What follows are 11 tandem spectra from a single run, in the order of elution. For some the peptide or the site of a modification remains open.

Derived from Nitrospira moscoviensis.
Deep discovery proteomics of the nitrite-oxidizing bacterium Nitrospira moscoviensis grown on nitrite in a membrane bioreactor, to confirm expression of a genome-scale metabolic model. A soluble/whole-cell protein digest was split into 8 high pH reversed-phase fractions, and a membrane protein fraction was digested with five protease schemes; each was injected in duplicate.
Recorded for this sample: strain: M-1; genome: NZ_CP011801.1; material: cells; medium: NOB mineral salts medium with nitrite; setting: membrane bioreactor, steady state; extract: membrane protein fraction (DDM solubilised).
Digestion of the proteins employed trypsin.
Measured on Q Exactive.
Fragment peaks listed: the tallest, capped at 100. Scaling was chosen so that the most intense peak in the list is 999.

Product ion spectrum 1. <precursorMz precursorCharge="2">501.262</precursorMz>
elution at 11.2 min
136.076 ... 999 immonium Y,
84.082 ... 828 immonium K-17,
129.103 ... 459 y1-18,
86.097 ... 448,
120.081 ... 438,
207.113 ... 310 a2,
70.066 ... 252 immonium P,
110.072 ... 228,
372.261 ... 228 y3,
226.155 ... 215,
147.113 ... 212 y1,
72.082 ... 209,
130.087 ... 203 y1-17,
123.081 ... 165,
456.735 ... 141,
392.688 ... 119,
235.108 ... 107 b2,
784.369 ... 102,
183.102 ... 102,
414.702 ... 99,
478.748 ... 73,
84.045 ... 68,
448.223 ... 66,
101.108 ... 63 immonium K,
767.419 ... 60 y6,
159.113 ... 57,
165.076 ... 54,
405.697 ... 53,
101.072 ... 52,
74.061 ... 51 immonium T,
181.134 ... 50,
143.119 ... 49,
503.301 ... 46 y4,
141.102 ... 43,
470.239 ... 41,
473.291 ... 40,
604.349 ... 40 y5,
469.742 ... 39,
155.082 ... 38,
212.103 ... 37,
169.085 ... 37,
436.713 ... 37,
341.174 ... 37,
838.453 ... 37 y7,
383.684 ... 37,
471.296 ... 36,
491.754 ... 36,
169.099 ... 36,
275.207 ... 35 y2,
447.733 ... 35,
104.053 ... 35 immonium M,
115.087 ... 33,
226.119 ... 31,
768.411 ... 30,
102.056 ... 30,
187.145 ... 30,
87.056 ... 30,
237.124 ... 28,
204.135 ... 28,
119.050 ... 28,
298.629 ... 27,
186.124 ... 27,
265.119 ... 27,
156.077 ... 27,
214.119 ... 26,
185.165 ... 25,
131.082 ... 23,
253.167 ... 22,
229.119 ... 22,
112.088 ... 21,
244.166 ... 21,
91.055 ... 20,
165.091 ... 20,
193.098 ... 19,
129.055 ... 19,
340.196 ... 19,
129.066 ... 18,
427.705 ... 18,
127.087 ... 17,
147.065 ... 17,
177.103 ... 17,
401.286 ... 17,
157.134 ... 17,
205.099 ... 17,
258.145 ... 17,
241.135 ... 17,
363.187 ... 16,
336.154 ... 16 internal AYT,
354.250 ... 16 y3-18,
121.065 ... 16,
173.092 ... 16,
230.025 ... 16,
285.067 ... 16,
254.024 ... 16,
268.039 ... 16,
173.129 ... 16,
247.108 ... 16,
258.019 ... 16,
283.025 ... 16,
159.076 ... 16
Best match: YAYTMPKK
Posterior probability: 95%
Runners-up: -
Modified residues: none | Monoisotopic mass: 1000.5052 Da

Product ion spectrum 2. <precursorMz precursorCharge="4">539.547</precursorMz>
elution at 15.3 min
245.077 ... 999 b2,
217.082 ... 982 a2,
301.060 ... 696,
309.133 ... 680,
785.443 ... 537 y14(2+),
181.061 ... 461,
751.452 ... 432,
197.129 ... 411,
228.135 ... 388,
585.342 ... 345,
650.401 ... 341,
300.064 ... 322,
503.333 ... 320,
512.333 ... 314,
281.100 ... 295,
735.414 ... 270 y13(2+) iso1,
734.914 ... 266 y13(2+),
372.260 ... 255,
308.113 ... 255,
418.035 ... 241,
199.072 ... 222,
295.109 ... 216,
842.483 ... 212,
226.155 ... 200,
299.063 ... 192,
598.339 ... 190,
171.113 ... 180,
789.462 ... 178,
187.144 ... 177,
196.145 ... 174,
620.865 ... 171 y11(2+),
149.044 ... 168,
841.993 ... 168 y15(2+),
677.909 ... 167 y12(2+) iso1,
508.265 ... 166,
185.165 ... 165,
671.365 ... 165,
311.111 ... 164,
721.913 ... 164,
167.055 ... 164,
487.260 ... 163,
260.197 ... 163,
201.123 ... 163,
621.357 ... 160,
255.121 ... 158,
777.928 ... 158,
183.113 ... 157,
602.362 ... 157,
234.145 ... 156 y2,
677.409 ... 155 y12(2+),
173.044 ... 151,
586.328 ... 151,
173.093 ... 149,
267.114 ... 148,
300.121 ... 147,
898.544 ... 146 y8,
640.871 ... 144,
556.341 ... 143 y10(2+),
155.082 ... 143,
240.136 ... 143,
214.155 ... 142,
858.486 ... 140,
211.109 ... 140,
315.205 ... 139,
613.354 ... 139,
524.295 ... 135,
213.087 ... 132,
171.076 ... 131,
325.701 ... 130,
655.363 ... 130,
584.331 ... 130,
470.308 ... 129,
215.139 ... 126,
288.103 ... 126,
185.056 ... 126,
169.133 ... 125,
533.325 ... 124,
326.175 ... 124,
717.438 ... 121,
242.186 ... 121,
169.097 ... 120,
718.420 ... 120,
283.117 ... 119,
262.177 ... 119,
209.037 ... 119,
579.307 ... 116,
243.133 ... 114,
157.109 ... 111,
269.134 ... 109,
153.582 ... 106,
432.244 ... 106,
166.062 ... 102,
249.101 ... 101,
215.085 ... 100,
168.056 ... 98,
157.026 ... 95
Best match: DEVQLTDIEGRPVSRKPSK picked at isotope +1
Posterior probability: 99%
Runners-up: -
Modified residues: none | Monoisotopic mass: 2153.1440 Da

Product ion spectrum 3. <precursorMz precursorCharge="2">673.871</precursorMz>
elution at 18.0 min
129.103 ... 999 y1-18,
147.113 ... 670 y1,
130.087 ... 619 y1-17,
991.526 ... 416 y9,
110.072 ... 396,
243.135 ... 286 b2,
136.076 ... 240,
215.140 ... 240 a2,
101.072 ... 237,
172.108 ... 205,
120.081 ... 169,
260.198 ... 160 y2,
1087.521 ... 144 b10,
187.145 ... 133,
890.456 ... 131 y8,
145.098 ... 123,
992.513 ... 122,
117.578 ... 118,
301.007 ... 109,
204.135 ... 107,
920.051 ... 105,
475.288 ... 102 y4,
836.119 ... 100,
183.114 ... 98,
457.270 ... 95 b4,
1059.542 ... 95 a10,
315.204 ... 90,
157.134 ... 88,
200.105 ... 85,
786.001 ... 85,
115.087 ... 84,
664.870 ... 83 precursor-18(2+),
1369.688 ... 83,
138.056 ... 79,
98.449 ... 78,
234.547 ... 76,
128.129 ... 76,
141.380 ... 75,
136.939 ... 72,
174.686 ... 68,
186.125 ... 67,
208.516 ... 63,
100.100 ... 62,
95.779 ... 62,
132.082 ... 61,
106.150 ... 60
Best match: [Formyl]-TLITGSRDNTIK
Posterior probability: 90%
Runners-up: -
Modified residues: formylation on the N-terminus | Monoisotopic mass: 1345.7201 Da

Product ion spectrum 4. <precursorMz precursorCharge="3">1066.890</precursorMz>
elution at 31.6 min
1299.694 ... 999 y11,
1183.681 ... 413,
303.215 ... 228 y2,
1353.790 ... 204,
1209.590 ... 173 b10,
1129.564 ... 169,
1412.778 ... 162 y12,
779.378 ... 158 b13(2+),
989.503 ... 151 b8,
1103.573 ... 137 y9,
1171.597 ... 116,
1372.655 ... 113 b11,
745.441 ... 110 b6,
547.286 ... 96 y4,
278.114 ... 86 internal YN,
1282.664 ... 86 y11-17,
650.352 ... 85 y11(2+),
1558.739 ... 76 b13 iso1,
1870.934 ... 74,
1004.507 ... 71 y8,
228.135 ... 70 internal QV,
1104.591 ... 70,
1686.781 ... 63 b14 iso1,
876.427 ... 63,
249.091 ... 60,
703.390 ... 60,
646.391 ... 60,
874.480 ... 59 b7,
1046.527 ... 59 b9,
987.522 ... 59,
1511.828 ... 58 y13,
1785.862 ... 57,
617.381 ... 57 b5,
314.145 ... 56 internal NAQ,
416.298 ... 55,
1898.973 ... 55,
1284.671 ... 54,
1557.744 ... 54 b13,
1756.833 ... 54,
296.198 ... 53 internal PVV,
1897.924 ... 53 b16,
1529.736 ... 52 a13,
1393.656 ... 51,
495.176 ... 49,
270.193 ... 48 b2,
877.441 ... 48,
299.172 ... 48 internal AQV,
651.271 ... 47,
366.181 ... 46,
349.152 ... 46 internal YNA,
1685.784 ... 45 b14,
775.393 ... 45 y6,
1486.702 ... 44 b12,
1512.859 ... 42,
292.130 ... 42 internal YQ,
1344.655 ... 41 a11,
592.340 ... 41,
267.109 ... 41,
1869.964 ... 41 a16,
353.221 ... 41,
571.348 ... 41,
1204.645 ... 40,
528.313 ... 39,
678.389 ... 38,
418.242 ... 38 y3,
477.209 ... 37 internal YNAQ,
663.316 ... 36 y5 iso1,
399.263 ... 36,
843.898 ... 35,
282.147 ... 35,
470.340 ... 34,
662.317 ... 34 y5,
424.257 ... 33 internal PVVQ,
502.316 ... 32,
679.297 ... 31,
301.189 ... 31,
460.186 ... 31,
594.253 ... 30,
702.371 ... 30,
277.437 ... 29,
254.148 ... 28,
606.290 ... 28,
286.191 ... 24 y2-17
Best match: IRLAYQEDGYYNAQVIPVVQTLDEDRK picked at isotope +2
Posterior probability: 85%
Runners-up: IRLAYQEDGYYNAQ[Deamidated]VIPVVQTLDEDRK picked at isotope +1 - 15%
Deamidation and a 13C precursor both add about 1 Da.
Modified residues: none | Monoisotopic mass: 3195.6200 Da

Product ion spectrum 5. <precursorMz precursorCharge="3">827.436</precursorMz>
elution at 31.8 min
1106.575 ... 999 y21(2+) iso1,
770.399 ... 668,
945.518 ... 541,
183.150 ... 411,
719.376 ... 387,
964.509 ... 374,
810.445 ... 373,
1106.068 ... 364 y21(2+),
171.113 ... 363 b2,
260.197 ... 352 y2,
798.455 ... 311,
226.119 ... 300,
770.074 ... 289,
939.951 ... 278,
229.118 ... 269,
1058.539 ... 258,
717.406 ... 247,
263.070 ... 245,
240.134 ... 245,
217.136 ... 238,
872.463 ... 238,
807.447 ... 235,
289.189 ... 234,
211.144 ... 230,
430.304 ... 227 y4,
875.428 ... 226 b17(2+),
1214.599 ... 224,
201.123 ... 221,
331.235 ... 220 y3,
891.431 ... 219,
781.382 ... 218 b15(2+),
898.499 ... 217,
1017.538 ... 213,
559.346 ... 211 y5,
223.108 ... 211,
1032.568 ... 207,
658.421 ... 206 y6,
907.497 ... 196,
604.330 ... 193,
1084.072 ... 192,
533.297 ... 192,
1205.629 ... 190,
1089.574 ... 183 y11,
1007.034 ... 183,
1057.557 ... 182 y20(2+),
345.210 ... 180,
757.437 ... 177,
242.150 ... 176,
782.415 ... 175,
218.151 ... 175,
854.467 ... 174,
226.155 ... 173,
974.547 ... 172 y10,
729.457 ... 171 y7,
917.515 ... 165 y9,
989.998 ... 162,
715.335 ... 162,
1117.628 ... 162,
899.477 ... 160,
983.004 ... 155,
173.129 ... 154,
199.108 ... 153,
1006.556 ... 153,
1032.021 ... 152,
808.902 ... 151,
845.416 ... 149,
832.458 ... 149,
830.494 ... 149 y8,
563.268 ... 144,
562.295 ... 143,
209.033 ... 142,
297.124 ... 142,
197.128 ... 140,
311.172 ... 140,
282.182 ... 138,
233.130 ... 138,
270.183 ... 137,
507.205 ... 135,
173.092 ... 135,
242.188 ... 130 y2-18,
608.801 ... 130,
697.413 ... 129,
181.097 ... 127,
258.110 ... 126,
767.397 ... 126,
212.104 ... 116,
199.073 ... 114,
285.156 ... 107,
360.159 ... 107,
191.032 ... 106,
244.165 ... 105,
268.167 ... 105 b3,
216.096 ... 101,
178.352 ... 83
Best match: VAPPGLSRVFYSDDGSTAVEVALK picked at isotope +2
Posterior probability: 99%
Runners-up: -
Modified residues: none | Monoisotopic mass: 2477.2802 Da

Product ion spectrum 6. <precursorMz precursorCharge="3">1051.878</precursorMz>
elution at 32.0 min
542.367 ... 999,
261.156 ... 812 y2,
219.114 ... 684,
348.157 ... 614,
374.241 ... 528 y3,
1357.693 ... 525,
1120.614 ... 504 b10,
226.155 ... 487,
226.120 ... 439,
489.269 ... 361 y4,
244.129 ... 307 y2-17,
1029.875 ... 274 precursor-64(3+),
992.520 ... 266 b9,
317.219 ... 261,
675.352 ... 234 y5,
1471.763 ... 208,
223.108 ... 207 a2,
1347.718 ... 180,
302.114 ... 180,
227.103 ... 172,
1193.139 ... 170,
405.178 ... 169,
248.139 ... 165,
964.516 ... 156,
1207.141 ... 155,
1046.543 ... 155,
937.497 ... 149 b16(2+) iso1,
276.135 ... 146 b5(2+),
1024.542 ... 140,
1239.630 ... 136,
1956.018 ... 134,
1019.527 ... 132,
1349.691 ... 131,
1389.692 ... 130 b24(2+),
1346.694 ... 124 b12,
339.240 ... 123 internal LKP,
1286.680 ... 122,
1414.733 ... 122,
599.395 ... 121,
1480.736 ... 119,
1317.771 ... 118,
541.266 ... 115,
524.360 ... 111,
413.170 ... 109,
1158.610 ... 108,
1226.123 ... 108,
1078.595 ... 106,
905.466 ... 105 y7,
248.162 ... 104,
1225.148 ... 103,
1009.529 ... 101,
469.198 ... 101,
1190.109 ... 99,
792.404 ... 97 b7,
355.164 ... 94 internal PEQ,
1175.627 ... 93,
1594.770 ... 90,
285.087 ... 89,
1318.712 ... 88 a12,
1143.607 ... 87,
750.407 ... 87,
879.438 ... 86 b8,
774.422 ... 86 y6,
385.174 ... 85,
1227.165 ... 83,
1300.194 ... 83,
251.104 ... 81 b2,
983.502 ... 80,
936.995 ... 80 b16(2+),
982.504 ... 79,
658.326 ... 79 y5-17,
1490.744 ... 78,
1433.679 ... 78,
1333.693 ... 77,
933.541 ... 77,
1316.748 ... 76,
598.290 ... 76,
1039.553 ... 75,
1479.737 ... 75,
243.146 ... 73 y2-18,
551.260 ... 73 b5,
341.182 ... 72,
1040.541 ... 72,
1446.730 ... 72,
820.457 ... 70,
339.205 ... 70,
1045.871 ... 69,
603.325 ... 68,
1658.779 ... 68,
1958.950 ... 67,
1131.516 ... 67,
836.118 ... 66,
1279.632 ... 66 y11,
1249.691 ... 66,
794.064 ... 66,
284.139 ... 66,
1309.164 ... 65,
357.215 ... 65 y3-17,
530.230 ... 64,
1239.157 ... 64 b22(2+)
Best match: SYSGRIQSLKPEQIERLGGM[Oxidation]MVWDLNK picked at isotope +2
Posterior probability: 75%
Runners-up: SYSGRIQSLKPEQ[Deamidated]IERLGGM[Oxidation]MVWDLNK picked at isotope +1 - 15%; SYSGRIQSLKPEQIERLGGMM[Oxidation]VWDLNK picked at isotope +2 - 10%

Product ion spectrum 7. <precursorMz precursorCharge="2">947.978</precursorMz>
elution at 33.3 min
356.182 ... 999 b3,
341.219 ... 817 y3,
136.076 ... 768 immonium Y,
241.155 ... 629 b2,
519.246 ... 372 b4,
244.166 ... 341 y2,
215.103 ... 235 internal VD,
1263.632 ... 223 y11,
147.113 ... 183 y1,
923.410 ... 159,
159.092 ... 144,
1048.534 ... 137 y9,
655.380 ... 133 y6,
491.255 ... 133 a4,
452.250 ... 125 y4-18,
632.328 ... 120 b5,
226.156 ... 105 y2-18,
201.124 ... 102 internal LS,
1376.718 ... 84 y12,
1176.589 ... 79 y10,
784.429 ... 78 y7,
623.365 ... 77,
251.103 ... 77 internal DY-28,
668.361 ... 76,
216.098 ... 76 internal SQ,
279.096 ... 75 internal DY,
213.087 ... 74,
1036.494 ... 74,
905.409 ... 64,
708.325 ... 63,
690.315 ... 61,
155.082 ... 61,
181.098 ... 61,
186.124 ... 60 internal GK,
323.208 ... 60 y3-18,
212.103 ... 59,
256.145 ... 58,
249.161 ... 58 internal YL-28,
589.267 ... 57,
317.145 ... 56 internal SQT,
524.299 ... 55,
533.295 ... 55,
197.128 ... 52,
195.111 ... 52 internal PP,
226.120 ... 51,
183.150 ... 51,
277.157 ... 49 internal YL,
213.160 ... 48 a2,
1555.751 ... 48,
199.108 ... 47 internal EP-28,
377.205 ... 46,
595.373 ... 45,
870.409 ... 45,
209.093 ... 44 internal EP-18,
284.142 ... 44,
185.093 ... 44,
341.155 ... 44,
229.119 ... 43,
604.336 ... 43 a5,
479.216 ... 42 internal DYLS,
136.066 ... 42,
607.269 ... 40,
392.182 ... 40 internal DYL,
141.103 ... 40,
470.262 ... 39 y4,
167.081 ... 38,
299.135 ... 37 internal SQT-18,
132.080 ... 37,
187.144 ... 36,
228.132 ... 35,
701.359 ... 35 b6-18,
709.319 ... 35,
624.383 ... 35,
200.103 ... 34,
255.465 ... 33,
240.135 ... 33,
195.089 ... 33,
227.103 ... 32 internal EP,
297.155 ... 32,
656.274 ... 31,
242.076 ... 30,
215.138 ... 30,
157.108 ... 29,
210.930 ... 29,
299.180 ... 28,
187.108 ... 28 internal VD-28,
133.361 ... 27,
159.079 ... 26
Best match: [Formyl]-IVDYLSQTYEGKEPPK
Posterior probability: 90%
Runners-up: -
Modified residues: formylation on the N-terminus | Monoisotopic mass: 1893.9360 Da

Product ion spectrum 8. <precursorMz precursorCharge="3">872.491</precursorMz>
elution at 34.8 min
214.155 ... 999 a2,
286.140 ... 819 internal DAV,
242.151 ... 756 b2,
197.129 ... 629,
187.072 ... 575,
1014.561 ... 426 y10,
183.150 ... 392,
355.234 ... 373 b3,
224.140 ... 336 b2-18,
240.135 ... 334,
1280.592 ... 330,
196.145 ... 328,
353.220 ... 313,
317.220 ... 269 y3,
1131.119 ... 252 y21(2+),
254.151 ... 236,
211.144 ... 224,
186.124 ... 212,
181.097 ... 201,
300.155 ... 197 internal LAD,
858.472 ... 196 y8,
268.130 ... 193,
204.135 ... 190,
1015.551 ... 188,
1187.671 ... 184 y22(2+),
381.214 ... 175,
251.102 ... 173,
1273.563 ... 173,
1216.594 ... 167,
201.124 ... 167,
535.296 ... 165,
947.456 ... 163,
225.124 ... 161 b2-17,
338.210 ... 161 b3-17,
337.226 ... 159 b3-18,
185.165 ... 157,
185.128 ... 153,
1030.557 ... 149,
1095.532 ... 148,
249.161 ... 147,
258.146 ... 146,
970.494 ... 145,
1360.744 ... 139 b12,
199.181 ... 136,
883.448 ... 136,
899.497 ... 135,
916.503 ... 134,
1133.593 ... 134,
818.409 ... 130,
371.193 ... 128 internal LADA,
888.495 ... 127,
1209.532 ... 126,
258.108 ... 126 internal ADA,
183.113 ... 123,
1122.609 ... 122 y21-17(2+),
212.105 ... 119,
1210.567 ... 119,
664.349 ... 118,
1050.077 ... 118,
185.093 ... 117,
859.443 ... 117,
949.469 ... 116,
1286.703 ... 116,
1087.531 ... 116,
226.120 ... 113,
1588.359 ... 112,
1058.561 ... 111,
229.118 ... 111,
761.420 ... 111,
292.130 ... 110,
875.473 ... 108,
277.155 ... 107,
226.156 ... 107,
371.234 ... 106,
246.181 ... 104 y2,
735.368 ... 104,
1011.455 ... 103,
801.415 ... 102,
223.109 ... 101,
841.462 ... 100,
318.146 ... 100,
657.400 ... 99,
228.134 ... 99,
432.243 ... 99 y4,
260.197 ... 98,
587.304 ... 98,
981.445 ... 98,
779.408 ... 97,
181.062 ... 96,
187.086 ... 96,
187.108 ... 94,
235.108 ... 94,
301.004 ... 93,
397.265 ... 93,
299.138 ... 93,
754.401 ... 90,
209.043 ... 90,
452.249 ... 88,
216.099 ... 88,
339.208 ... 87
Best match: QLLYSE[Carbamidomethyl]AARASILKGVNQLADAVK
Posterior probability: 20%
Runners-up: QLLYSEAARASILK[Carbamidomethyl]GVNQLADAVK - 15%
The doubt is over which residue is modified.

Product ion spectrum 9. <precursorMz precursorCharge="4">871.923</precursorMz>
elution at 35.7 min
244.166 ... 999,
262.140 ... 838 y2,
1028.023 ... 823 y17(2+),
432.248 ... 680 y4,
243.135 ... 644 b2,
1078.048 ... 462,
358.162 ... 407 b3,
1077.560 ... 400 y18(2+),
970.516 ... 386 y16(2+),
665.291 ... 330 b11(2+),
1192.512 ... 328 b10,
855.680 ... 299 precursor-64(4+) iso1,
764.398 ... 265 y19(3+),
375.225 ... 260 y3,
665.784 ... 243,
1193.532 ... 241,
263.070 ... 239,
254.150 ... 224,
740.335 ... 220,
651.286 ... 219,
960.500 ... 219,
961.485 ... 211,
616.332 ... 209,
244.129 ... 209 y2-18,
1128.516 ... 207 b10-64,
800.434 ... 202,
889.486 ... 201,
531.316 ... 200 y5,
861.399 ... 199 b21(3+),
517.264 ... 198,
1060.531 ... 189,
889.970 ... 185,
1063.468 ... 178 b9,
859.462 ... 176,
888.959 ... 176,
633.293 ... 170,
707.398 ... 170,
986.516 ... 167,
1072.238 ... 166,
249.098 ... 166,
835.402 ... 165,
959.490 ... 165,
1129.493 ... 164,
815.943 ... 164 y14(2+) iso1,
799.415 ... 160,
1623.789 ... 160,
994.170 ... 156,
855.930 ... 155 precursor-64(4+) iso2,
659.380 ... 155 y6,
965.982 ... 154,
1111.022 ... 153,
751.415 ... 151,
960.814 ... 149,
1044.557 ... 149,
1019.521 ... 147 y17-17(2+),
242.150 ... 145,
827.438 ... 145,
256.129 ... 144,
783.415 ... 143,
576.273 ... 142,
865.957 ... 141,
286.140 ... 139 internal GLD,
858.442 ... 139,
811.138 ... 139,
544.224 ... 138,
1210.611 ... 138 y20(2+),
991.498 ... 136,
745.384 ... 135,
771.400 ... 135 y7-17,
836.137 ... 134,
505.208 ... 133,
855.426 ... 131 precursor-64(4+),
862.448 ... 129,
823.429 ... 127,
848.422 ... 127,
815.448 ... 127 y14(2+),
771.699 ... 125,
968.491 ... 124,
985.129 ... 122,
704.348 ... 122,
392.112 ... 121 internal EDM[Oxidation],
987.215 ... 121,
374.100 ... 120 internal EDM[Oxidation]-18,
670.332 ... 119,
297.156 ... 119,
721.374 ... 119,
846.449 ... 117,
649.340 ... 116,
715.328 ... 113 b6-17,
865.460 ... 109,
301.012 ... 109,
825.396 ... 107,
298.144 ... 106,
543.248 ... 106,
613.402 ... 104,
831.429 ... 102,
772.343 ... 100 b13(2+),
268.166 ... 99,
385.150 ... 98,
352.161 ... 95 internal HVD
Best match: LEDM[Oxidation]VKDSEEHVDYFETQLRTIEQVGLDK picked at isotope +2
Posterior probability: 99%
Runners-up: -
Modified residues: oxidation on M4 | Monoisotopic mass: 3481.6559 Da

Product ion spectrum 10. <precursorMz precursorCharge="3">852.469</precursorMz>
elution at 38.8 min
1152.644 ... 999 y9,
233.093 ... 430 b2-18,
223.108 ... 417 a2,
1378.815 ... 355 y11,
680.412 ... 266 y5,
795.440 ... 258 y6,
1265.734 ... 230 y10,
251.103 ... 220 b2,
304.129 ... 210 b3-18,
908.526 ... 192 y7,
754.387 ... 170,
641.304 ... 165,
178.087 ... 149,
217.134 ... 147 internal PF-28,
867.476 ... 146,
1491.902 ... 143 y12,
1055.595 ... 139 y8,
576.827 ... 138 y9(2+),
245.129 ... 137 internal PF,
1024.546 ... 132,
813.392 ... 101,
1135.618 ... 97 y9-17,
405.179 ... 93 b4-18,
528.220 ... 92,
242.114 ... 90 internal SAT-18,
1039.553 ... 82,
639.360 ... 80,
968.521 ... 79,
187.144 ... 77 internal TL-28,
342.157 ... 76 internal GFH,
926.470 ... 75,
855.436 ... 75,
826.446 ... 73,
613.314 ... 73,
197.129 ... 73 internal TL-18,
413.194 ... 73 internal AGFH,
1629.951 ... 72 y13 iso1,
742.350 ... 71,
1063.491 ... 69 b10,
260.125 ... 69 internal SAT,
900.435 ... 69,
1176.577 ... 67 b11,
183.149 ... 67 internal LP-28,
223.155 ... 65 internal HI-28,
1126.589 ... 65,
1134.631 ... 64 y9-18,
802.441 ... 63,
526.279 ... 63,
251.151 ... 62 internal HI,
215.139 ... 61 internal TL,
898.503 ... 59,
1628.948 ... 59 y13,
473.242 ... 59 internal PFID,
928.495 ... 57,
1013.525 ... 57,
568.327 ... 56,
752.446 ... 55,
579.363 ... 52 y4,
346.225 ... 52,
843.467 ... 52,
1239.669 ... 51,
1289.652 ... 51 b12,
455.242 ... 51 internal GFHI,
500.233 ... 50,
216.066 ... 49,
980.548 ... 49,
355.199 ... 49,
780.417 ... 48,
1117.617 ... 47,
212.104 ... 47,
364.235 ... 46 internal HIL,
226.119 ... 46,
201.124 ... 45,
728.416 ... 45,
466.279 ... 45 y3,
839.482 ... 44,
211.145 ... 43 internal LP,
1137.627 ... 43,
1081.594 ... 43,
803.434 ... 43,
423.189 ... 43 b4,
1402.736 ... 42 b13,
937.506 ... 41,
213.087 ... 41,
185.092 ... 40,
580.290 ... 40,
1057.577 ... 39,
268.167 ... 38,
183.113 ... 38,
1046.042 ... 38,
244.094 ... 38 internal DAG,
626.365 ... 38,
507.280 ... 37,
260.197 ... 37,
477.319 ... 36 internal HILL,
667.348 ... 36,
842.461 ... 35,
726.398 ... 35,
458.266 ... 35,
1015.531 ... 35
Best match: YSATLDAGFHILLPFIDTIRYK picked at isotope +1
Posterior probability: 99%
Runners-up: -
Modified residues: none | Monoisotopic mass: 2553.3631 Da

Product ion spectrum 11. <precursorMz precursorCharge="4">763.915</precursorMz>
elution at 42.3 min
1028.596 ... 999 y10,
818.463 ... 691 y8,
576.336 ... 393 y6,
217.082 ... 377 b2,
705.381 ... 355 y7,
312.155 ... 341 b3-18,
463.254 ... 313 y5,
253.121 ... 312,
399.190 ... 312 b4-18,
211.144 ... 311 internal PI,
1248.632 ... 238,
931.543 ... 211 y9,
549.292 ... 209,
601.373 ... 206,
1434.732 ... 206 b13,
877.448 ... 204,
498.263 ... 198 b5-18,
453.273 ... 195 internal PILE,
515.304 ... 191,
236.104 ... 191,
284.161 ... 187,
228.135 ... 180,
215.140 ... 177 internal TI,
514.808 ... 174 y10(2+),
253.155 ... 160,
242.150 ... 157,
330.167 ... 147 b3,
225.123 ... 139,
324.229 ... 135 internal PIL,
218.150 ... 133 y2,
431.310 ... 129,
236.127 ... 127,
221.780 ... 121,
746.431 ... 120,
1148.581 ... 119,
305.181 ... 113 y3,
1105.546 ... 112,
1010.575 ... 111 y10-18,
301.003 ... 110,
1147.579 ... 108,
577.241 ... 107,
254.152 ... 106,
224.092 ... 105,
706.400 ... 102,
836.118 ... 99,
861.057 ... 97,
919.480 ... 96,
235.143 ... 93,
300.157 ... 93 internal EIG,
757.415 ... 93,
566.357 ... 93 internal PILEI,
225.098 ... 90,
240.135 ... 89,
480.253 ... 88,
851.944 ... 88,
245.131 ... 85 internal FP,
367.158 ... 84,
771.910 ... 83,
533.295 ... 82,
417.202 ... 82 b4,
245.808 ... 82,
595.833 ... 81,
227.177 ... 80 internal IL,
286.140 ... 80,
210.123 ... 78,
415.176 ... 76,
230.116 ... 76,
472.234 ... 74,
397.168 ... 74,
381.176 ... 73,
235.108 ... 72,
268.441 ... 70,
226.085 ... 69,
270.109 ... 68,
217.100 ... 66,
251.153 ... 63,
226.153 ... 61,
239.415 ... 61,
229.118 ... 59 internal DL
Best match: DTISVTGNVLRDYLTDLFPILEIGTSAK picked at isotope +1
Posterior probability: 90%
Runners-up: -
Modified residues: none | Monoisotopic mass: 3050.6176 Da